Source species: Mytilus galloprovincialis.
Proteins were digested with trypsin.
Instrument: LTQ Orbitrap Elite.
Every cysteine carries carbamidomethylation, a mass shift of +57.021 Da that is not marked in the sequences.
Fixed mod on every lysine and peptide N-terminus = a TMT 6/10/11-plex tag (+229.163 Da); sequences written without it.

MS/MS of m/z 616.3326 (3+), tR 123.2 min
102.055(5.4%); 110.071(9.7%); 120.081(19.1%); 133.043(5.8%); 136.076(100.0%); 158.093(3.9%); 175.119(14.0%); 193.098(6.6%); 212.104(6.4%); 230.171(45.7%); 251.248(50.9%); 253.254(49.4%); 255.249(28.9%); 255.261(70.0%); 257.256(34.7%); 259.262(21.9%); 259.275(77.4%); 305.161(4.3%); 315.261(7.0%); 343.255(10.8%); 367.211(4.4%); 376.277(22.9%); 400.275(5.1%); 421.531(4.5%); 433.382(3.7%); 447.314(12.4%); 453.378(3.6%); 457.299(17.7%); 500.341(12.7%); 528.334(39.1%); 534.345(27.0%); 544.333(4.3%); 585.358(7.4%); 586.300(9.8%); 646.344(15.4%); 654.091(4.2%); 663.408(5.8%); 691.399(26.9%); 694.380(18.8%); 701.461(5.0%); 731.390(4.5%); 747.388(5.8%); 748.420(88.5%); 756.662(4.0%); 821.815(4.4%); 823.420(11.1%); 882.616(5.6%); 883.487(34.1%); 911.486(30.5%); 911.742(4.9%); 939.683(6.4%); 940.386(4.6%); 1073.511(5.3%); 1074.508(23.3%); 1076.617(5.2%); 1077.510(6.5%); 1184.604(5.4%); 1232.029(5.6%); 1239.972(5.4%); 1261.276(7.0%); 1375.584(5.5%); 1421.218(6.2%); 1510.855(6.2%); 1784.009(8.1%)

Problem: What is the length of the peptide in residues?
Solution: It has 12 residues.

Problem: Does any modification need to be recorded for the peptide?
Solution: No, nothing to report.

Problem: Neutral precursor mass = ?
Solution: Computed: 1845.976 Da. Method: (m/z − 1.00728) × 3.

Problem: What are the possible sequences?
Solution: INAYGYLECSAK
Certainty: near certain

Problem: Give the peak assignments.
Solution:
  136.076 immonium Y
  748.420 b5
  230.171 cleaved tag
  528.334 b3
  883.487 a6
  911.486 b6
  534.345 y3
  691.399 b4
  376.277 y1
  694.380 y4
  457.299 b2
  500.341 a3
  447.314 y2
  823.420 y5
  343.255 b1
  315.261 a1
  133.043 immonium C(cam)
  663.408 a4
  102.055 immonium E
  731.390 b5-NH3

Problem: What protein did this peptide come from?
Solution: Ras homolog gene family, member A (MGAL_10B023051, A0A8B6BV11), residues 104 to 115.

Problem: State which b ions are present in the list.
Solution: b1, b2, b3, b4, b5 and b6.

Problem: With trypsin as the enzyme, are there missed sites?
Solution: Missed sites: 0.

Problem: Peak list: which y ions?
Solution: y1, y2, y3, y4 and y5.